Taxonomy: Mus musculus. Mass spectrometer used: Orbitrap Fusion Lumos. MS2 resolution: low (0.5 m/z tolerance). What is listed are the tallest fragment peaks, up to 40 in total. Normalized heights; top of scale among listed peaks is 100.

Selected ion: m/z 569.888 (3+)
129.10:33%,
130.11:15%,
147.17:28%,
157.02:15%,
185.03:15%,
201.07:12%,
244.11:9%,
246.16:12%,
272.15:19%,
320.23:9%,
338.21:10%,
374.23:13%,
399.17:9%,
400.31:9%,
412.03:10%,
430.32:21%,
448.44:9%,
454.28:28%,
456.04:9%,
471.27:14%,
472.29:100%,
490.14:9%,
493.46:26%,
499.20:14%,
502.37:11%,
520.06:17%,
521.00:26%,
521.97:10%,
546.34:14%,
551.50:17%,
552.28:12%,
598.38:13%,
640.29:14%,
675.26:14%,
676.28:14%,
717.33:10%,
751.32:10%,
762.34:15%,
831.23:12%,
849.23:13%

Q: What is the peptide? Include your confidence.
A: EAHS(ph)DDNPSEGDGAVK, secure, 99%

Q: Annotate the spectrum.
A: 129.10 y1-H2O; 147.17 y1; 201.07 b2; 246.16 y2; 338.21 b3 or y7^2+; 374.23 y4; 430.32 y9^2+; 471.27 y5-H2O; 472.29 y5-NH3; 546.34 y6; 675.26 y7; 751.32 b7-H3PO4; 762.34 y8; 831.23 b7-H2O; 849.23 b7